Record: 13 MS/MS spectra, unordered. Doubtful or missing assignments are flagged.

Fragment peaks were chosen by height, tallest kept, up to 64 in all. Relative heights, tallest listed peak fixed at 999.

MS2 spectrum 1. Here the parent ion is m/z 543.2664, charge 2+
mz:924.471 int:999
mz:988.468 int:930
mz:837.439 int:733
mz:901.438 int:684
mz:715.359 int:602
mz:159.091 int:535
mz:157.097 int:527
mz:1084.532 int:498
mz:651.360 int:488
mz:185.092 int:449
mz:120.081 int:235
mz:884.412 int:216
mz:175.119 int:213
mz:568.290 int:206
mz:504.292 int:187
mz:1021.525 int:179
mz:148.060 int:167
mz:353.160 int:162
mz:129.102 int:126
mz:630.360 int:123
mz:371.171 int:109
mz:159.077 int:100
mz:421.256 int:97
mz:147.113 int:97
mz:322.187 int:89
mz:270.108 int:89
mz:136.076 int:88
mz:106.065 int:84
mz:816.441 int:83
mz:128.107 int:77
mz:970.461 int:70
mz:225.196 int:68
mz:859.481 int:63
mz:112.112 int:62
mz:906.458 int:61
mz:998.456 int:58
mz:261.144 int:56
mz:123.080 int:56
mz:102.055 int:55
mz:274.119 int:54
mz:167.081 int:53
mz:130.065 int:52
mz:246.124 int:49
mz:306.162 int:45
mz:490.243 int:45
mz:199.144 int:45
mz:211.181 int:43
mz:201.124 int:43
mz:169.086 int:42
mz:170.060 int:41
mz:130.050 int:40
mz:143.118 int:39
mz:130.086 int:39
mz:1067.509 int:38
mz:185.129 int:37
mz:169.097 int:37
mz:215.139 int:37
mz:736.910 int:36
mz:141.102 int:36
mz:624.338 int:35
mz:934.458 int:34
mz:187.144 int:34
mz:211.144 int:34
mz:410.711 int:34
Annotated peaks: y7-CH4SO = 924.471, y7 = 988.468, y6-CH4SO = 837.439, y6 = 901.438, y5 = 715.359, immonium W = 159.091, a2 = 157.097, y5-CH4SO = 651.360, b2 = 185.092, immonium F = 120.081, y6-NH3 = 884.412, y1 = 175.119, y4 = 568.290, y4-CH4SO = 504.292, b3-H2O = 353.160, b3 = 371.171, y3 = 421.256, y2 = 322.187, y7-H2O = 970.461, int. SW = 274.119, b2-H2O = 167.081, int. SW-CO = 246.124
Leading candidate: PSWFM[+15.9949]VFR [near certain]
Explained intensity: 72%

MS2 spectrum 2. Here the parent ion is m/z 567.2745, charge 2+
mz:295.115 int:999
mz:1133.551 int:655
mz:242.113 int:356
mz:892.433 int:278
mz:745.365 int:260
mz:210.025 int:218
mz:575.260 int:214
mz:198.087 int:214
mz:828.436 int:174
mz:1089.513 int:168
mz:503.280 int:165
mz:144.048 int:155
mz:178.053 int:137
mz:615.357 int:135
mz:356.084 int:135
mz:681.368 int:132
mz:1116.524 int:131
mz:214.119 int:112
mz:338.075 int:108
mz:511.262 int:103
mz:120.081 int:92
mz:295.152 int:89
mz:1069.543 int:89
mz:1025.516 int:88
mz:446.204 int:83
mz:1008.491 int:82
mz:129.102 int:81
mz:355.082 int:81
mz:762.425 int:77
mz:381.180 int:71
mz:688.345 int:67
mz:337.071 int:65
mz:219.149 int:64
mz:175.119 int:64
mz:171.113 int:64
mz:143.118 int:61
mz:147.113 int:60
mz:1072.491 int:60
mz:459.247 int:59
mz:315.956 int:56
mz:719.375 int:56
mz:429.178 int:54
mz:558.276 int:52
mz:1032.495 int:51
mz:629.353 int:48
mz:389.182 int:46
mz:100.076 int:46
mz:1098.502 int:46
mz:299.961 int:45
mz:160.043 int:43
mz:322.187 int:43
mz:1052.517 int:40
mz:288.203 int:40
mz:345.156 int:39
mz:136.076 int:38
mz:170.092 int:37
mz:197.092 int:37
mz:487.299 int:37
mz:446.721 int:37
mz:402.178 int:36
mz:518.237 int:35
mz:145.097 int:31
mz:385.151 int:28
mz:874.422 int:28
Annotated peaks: b2 = 242.113, y8 = 892.433, y7 = 745.365, y5 = 575.260, y8-CH4SO = 828.436, y7-CH4SO = 681.368, a2 = 214.119, y5-CH4SO = 511.262, immonium F = 120.081, b4 = 446.204, y1-H2O = 129.102, y3 = 381.180, y6 = 688.345, y1 = 147.113, b4-NH3 = 429.178, b3 = 389.182, a1 = 100.076, y8^2 = 446.721, y4 = 518.237, y8-H2O = 874.422
Leading candidate: [+26.0157]-TNFGIGHSM[+15.9949]K [toss-up]

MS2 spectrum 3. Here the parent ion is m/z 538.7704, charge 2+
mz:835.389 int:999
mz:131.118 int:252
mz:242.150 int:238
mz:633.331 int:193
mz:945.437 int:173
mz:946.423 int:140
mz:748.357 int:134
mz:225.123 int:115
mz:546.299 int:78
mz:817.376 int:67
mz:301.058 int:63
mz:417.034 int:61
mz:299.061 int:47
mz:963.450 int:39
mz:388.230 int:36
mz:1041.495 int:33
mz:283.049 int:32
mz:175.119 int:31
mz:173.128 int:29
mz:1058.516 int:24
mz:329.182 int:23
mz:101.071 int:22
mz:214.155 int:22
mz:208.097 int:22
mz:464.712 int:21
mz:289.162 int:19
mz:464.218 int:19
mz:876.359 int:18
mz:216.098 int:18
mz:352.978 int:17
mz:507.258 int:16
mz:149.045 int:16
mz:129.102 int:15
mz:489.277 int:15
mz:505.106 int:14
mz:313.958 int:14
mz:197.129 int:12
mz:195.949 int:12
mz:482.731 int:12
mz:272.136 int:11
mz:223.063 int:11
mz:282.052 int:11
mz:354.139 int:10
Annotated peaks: y8 = 835.389, b2 = 242.150, y6 = 633.331, y9-H2O = 945.437, y9-NH3 = 946.423, y7 = 748.357, b2-NH3 = 225.123, y5 = 546.299, y8-H2O = 817.376, y9 = 963.450, y3 = 388.230, y1 = 175.119, b3 = 329.182, immonium Q = 101.071, a2 = 214.155, y2 = 289.162, int. QS = 216.098, y4 = 489.277, y2-NH3 = 272.136
Leading candidate: LQSDSGTVNR [near certain]
Explained intensity: 75%

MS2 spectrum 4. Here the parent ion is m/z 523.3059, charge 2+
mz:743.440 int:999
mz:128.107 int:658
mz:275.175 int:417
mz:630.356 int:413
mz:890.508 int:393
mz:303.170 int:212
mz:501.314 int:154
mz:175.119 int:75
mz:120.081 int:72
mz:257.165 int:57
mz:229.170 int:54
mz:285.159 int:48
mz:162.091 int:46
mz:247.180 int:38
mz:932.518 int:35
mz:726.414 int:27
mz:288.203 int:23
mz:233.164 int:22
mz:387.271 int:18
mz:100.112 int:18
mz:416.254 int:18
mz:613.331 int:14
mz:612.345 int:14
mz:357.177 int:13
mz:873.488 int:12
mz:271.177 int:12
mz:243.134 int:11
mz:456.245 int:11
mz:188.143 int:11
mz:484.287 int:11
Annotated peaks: y6 = 743.440, a1 = 128.107, a2 = 275.175, y5 = 630.356, y7 = 890.508, b2 = 303.170, y4 = 501.314, y1 = 175.119, immonium F = 120.081, b2-H2O = 285.159, y6-NH3 = 726.414, y2 = 288.203, y3 = 387.271, b3 = 416.254, y5-NH3 = 613.331, y5-H2O = 612.345, int. LEN = 357.177, y7-NH3 = 873.488, y2-NH3 = 271.177, int. LE = 243.134, int. LENV = 456.245, y4-NH3 = 484.287
Leading candidate: [+42.0106]-IFLENVIR [very likely]
Explained intensity: 93%

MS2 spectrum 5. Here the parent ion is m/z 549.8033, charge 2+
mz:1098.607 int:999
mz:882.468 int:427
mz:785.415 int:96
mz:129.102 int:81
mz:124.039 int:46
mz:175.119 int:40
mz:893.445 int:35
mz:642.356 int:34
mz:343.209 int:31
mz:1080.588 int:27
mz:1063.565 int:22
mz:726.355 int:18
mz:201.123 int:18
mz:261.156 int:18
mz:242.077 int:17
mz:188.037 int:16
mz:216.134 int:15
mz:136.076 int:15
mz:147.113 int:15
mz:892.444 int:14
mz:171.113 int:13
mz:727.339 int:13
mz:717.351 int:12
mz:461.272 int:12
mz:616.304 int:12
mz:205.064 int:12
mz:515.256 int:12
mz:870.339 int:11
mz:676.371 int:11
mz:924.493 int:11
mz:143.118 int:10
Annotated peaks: y8 = 882.468, y7 = 785.415, y1 = 175.119, b2 = 216.134
Leading candidate: SKPPEEAALR via the M+1 peak [toss-up]

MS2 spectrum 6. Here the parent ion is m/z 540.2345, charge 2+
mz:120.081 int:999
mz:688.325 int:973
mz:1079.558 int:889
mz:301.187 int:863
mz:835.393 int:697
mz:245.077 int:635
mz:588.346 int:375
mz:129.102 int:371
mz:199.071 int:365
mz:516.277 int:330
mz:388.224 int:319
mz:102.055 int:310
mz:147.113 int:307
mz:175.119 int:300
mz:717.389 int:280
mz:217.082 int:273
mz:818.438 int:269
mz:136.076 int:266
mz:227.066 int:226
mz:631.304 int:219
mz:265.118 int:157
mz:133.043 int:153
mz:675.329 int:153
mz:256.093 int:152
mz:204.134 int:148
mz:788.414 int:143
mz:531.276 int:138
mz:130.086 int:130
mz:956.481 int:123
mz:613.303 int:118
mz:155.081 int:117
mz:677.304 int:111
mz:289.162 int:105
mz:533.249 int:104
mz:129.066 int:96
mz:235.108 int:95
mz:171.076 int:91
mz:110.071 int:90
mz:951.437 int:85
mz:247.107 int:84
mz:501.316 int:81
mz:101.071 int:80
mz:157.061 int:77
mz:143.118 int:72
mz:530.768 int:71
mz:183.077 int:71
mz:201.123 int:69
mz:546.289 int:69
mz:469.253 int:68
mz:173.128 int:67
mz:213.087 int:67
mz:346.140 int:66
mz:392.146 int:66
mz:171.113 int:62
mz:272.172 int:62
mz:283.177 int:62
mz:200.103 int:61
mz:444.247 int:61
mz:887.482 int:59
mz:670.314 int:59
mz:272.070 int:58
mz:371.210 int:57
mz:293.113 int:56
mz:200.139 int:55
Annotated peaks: immonium F = 120.081, b2 = 199.071, y1 = 175.119, b3 = 256.093, y7-CH4SO = 613.303, y7 = 677.304, y5 = 533.249, a2 = 171.076, y5-CH4SO = 469.253
Leading candidate: [+26.0157]-DGGFGSPGGM[+15.9949]R [long shot]

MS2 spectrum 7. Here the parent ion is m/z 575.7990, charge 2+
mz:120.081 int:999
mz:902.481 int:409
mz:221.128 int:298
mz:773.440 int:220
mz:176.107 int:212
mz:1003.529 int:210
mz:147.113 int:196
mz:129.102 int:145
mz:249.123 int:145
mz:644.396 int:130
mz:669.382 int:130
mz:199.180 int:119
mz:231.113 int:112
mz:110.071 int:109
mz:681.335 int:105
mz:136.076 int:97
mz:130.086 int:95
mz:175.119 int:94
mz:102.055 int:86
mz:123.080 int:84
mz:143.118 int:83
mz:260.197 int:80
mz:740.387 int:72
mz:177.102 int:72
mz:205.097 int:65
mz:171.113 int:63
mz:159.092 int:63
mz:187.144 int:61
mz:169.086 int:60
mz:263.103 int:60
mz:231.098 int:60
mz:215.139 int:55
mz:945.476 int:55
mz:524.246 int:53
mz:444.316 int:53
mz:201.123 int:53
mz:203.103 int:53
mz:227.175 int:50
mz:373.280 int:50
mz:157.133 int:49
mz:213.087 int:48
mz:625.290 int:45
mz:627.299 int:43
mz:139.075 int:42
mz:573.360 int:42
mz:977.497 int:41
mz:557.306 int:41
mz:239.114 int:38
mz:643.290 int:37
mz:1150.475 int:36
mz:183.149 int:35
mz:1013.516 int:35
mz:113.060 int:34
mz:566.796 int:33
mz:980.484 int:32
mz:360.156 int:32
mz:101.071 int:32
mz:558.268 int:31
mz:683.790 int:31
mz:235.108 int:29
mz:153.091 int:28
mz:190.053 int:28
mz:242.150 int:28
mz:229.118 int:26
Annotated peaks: immonium F = 120.081, y8 = 902.481, a2 = 221.128, y7 = 773.440, y9 = 1003.529, y1 = 147.113, y1-H2O = 129.102, b2 = 249.123, y6 = 644.396, int. LL-CO = 199.180, b2-H2O = 231.113, y1-NH3 = 130.086, immonium E = 102.055, y2 = 260.197, int. TE = 231.098, y4 = 444.316, int. TE-CO = 203.103, int. LL = 227.175, y3 = 373.280, int. TE-H2O = 213.087, y5 = 573.360, parent-H2O^2 = 566.796, b3-H2O = 360.156
Leading candidate: FTEEAEALLK [very likely]
Explained intensity: 61%

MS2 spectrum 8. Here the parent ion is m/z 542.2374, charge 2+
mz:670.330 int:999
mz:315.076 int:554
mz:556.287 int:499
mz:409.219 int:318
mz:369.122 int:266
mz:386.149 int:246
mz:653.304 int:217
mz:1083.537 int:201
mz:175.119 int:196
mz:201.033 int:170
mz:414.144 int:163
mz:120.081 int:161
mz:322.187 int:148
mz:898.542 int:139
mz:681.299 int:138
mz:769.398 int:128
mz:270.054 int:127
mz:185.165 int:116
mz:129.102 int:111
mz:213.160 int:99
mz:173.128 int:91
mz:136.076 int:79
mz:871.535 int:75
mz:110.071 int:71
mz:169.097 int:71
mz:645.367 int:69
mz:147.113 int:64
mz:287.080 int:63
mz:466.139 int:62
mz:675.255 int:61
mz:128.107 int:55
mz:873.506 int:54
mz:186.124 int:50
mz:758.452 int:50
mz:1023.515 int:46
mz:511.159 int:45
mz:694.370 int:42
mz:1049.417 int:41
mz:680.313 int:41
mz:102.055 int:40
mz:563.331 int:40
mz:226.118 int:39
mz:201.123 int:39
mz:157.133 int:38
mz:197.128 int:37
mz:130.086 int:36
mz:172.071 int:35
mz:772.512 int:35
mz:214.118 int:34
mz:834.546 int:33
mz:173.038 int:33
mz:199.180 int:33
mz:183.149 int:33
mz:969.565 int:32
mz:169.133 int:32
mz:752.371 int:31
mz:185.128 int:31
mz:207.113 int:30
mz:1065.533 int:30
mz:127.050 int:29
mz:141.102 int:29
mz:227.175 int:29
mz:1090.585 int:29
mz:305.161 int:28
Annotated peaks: y5 = 670.330, b3 = 315.076, y4 = 556.287, y3 = 409.219, a4 = 386.149, y5-NH3 = 653.304, y1 = 175.119, b2 = 201.033, b4 = 414.144, immonium F = 120.081, y2 = 322.187, y6 = 769.398, a3 = 287.080, b6 = 675.255, int. NV-CO = 186.124, b5-NH3 = 511.159, int. GN = 172.071, int. NV = 214.118, a2 = 173.038, y6-NH3 = 752.371, y2-NH3 = 305.161
Leading candidate: C[+39.9949]GNVNFSFR [likely]

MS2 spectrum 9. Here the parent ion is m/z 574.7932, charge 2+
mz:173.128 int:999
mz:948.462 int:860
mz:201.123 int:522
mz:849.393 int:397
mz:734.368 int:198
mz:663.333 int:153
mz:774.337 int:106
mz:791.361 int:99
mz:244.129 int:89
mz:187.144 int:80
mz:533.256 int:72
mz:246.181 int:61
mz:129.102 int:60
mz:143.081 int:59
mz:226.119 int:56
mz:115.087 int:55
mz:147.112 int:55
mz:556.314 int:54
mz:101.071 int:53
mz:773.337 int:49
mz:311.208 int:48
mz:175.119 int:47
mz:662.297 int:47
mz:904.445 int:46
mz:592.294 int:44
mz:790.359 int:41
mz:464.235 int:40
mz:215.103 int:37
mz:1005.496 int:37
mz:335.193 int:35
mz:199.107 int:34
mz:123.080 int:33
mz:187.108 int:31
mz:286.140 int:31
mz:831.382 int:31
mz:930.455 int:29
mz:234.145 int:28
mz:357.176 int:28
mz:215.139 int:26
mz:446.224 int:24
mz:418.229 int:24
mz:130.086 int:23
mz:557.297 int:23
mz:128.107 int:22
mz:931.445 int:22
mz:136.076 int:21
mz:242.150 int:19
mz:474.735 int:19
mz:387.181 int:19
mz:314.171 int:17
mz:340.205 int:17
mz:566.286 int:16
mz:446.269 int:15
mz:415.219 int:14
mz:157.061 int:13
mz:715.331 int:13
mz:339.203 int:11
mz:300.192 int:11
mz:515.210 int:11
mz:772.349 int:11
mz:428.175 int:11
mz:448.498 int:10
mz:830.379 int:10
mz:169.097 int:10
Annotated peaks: a2 = 173.128, y9 = 948.462, b2 = 201.123, y8 = 849.393, y7 = 734.368, y6 = 663.333, y1-H2O = 129.102, int. AA = 143.081, int. AA-CO = 115.087, y1 = 147.112, immonium Q = 101.071, y5 = 592.294, y4 = 464.235, int. VD = 215.103, y3 = 335.193, int. VD-CO = 187.108, int. VDA = 286.140, y8-H2O = 831.382, y9-H2O = 930.455, y2 = 234.145, int. VDAA = 357.176, y4-H2O = 446.224, y1-NH3 = 130.086, b6 = 557.297, y9-NH3 = 931.445, y9^2 = 474.735, int. VVD = 314.171, parent-NH3^2 = 566.286, b4 = 415.219, b3 = 300.192
Leading candidate: TVVDAAQQ[+0.9840]TSK [very likely]; alternatively TVVDAAQ[+0.9840]QTSK [long shot]
Positional isomers that this scan does not fully resolve.
Explained intensity: 76%

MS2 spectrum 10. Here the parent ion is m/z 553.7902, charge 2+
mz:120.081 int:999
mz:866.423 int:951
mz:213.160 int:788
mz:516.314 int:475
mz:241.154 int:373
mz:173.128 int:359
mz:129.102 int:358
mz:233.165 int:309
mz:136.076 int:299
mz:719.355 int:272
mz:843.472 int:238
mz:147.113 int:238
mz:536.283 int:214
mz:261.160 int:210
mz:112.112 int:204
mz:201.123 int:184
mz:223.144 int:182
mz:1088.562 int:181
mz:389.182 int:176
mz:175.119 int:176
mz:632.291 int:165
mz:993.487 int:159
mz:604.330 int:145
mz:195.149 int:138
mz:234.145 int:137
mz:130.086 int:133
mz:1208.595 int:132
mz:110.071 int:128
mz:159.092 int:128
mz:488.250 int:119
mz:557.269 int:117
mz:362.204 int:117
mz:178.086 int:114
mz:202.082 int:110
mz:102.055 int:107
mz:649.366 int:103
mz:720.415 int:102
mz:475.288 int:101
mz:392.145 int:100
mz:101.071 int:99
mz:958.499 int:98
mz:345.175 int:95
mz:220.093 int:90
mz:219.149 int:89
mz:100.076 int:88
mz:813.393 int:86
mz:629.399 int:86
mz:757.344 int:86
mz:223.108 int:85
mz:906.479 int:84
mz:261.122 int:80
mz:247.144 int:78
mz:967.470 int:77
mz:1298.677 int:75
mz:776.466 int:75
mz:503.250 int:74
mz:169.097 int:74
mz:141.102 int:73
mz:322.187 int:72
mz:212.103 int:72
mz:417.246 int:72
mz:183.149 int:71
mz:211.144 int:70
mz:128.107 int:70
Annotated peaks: immonium F = 120.081, y7 = 866.423, a2 = 213.160, b2 = 241.154, y1-H2O = 129.102, y6 = 719.355, y1 = 147.113, a1 = 112.112, b2-H2O = 223.144, b5 = 632.291, y5 = 604.330, y2 = 234.145, y1-NH3 = 130.086, y3 = 362.204, immonium E = 102.055, y4 = 475.288, int. FDE = 392.145, immonium Q = 101.071, y3-NH3 = 345.175, y8 = 967.470, b4 = 503.250
Leading candidate: [+26.0157]-LTFDEIQSK [very likely]
Explained intensity: 49%

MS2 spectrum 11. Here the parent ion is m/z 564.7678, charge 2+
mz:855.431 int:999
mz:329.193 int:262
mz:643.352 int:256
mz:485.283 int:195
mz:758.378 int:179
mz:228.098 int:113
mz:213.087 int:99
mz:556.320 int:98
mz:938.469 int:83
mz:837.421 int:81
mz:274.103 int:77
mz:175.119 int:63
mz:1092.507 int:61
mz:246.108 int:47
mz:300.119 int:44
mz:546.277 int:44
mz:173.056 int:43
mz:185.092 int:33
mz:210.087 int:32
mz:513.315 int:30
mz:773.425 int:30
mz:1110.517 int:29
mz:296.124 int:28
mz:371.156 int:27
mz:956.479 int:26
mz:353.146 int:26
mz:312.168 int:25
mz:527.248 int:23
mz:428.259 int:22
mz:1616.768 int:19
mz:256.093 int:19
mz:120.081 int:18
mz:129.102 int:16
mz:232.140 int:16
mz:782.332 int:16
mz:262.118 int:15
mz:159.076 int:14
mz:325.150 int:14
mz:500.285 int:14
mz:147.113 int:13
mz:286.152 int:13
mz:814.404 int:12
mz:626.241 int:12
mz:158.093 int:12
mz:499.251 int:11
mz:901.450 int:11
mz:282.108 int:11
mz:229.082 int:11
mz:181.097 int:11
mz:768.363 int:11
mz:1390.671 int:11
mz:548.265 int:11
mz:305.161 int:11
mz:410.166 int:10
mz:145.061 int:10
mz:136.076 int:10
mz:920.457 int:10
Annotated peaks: y9 = 855.431, y3 = 329.193, y7 = 643.352, y5 = 485.283, y8 = 758.378, int. PD = 213.087, y6 = 556.320, y10-H2O = 938.469, y9-H2O = 837.421, b3 = 274.103, y1 = 175.119, a3 = 246.108, int. PDS = 300.119, b2 = 173.056, int. PD-CO = 185.092, b4 = 371.156, y10 = 956.479, b4-H2O = 353.146, y3-NH3 = 312.168, int. PDSAGV = 527.248, y4 = 428.259, b3-H2O = 256.093, y2 = 232.140, b9-H2O = 782.332, int. GT = 159.076, b7-H2O = 626.241, y1-NH3 = 158.093, int. PDS-H2O = 282.108, a2 = 145.061
Leading candidate: N[+0.9840]GTPDSAGVPGR [near certain]
Explained intensity: 82%

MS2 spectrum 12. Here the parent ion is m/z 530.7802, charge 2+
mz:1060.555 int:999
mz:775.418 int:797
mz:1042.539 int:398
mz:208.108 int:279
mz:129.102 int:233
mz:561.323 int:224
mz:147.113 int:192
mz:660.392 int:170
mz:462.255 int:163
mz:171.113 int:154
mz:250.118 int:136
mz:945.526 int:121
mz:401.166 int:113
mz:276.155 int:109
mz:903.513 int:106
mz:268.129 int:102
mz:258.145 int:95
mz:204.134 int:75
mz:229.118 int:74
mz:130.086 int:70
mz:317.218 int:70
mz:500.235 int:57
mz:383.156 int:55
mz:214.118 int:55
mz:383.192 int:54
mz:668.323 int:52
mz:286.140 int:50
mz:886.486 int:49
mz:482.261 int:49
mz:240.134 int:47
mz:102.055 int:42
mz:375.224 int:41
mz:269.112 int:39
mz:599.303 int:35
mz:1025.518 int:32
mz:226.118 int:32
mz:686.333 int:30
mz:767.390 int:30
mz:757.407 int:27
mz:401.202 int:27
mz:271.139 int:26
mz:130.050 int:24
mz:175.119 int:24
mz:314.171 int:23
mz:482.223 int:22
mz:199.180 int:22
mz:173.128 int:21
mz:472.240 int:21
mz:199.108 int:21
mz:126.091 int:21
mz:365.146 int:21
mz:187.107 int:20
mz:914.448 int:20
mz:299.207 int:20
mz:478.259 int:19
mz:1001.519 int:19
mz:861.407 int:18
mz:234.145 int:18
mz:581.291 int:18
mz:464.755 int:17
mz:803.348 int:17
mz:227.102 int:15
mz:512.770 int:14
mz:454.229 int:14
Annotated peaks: parent = 1060.555, y7 = 775.418, y1-H2O = 129.102, y5 = 561.323, y1 = 147.113, y6 = 660.392, y4 = 462.255, b3 = 401.166, y2 = 276.155, y8 = 903.513, b2-H2O = 268.129, a2 = 258.145, int. VE = 229.118, y1-NH3 = 130.086, b4 = 500.235, b3-H2O = 383.156, b6-H2O = 668.323, b2 = 286.140, y8-NH3 = 886.486, immonium E = 102.055, y3 = 375.224, b2-NH3 = 269.112, b5 = 599.303, b6 = 686.333, b7-H2O = 767.390, y7-H2O = 757.407, int. DVVS = 401.202, a1 = 130.050, int. DVV = 314.171, b4-H2O = 482.223, a4 = 472.240, int. VS = 187.107, b8 = 914.448, b5-H2O = 581.291
Leading candidate: [+42.0106]-DKDVVSVEK [very likely]
Explained intensity: 69%

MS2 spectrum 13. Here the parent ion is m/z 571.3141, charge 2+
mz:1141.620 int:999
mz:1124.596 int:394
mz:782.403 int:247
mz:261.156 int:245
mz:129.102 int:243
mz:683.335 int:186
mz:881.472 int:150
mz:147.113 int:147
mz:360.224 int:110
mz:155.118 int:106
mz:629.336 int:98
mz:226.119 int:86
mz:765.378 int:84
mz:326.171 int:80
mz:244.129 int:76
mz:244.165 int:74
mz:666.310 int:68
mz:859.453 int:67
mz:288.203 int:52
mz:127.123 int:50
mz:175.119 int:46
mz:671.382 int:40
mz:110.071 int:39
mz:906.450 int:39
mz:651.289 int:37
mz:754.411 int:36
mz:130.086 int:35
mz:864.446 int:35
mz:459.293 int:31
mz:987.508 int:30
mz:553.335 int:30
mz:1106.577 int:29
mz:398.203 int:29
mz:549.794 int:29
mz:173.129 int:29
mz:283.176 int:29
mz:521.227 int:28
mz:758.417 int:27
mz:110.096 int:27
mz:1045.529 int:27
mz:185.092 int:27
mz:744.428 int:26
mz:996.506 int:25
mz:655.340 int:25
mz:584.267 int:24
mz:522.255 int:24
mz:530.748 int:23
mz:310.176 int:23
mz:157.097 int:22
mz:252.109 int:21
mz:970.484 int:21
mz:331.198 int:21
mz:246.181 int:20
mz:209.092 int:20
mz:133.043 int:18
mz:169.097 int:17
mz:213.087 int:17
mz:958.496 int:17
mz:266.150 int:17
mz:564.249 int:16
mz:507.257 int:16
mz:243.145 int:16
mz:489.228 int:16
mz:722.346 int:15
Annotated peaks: parent = 1141.620, b7 = 782.403, y2 = 261.156, y1-H2O = 129.102, b6 = 683.335, b8 = 881.472, y1 = 147.113, y3 = 360.224, b1 = 155.118, b7-NH3 = 765.378, y2-NH3 = 244.129, b6-NH3 = 666.310, y8 = 859.453, a1 = 127.123, a7 = 754.411, y1-NH3 = 130.086, b8-NH3 = 864.446, y4 = 459.293, y9 = 987.508, b3 = 398.203, b2 = 283.176, y7 = 744.428, a6 = 655.340, b5 = 584.267, y9-NH3 = 970.484, b2-NH3 = 266.150, y2-H2O = 243.145
Leading candidate: [+26.0157]-KQDEGVVVNK [very likely]
Explained intensity: 67%

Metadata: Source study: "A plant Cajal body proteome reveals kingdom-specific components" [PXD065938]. The biological source of the sample is Nicotiana benthamiana. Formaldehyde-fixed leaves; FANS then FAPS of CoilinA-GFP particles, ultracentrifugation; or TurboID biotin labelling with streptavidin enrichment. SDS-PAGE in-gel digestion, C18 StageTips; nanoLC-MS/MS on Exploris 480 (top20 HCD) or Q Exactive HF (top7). The peptides result from digestion with trypsin. Where isotope peaks gave a fragment's charge, it was converted to its singly charged m/z.